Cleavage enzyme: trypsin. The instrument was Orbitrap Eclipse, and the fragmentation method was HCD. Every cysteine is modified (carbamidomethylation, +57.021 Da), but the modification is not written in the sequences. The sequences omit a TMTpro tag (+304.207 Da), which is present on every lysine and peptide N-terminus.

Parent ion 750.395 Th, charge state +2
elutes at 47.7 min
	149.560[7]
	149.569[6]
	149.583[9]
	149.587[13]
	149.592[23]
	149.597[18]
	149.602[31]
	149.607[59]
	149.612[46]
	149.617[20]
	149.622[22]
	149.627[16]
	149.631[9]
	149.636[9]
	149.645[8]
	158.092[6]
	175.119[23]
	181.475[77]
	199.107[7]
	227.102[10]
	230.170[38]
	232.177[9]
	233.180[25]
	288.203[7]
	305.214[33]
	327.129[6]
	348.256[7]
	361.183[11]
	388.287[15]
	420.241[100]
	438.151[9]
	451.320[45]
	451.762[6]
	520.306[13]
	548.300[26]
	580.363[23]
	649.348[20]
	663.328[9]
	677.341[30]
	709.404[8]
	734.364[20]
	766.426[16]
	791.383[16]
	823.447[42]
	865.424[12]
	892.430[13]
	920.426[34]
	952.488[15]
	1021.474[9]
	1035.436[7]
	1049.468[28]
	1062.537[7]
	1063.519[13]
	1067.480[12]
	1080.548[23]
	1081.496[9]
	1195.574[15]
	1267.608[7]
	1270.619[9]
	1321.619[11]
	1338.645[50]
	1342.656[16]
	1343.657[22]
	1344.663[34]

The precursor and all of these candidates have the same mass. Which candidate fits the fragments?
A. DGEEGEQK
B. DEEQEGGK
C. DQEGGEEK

C

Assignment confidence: secure, 99%
Ion assignments: cleaved tag (305.214) | b1 (420.241) | y1 (451.320) | a2 (520.306) | b2 (548.300) | y2 (580.363) | a3 (649.348) | b3 (677.341) | y3 (709.404) | b4 (734.364) | y4 (766.426) | b5 (791.383) | y5 (823.447) | a6 (892.430) | b6 (920.426) | y6 (952.488) | a7 (1021.474) | b7 (1049.468) | y7-H2O (1062.537) | y7-NH3 (1063.519) | y7 (1080.548)